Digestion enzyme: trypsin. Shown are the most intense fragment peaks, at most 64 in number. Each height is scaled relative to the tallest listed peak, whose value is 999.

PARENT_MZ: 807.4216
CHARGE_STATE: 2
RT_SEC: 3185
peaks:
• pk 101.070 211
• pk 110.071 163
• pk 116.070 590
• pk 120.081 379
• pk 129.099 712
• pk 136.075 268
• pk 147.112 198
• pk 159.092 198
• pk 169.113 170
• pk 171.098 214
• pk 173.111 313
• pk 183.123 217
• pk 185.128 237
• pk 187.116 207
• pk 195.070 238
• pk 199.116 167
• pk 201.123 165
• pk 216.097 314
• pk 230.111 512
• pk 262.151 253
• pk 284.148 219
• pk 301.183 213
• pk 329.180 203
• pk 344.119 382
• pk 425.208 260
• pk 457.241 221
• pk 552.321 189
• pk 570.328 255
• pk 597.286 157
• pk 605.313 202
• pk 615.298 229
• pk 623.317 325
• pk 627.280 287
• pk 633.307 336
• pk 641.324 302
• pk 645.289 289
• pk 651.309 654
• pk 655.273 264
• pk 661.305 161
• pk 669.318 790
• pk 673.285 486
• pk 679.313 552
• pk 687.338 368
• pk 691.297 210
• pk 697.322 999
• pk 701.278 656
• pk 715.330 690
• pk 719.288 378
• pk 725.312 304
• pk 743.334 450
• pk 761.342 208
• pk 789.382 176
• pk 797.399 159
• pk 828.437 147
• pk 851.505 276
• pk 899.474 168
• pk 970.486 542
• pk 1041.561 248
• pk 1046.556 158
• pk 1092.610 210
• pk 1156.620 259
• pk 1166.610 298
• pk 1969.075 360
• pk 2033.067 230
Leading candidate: TAGVQIVADDLTVTNP
Certainty: good
PTMs: none; Elemental formula: C69H116N18O26; Monoisotopic mass: 1612.8308 Da; Mass error: -1.3 ppm; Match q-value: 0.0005; Peptide ends: one end was not made by the enzyme
Ions assigned:
mz,ion
116.070,y1+
970.486,b10+
230.111,b3+
1166.610,b12-H2O+
570.328,b6+
457.241,b5+
101.070,imm Q
329.180,b4+
552.321,b6-H2O+